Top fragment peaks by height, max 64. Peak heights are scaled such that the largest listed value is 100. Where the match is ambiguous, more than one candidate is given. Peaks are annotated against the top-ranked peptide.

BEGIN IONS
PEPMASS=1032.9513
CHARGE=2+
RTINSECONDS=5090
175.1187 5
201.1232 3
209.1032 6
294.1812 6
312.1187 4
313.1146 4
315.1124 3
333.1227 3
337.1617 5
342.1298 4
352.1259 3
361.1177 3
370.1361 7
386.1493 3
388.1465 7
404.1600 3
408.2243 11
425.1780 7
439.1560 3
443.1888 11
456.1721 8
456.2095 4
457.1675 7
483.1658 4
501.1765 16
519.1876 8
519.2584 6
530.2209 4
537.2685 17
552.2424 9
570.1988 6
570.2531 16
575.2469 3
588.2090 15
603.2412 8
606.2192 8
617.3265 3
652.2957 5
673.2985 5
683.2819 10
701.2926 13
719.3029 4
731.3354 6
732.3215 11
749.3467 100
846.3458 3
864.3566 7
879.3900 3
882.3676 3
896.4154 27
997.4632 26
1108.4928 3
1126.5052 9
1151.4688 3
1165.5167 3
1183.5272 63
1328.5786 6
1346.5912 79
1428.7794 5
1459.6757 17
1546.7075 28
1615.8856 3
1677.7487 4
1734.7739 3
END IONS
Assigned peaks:
294.18  y2 +FK
408.22  y3 +N
537.27  y4 +E
652.30  y5 +D
749.35  y6 +P
896.42  y7 +F
997.46  y8 +T
1126.51  y9 +E
1183.53  y10 +G
1346.59  y11 +Y
1459.68  y12 +I
1546.71  y13 +S
1677.75  y14 +M
1734.77  y15 +G
388.15  b5
519.19  b6 +M
606.22  b7 +S
719.30  b8 +I
882.37  b9 +Y
519.26  y4-H2O
731.34  y6-H2O
732.32  y6-NH3
879.39  y7-NH3
1108.49  y9-H2O
1165.52  y10-H2O
1328.58  y11-H2O
313.11  b4-H2O
370.14  b5-H2O
501.18  b6-H2O
588.21  b7-H2O
701.29  b8-H2O
864.36  b9-H2O
1151.47  b12-H2O
201.12  int(SI)
333.12  int(GGMS)
342.13  int(PDE)
456.17  int(PDEN)
603.24  int(PDENF)
Hits:
1. DGTGGMSIYGETFPDENFK: 99%
Modifications: none
Elemental formula: C90H129N21O33S
Theoretical neutral mass: 2063.8782 Da
Bonds covered: 14 of 18
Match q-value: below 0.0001
From protein: Peptidyl-prolyl cis-trans isomerase (Ppic, A0A8C2QEK9)
Species: Cricetulus griseus
Neutral mass: 2063.888 Da
Order taken from the database: D1-G4, F18-K19

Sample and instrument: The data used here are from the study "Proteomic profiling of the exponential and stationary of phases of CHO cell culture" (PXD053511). The analysed material came from Cricetulus griseus. Sample conditions: strain: CHO-K1GS (non-antibody producing); material: cell pellet; medium: CD FortiCHO with 4 mM L-glutamine; treatment: cycloheximide before harvest; dose: 100 µg/ml for 5 min; time: 96 h (exponential phase). The enzyme used for digestion was trypsin. Mass spectrometer Orbitrap Eclipse, fragmentation HCD.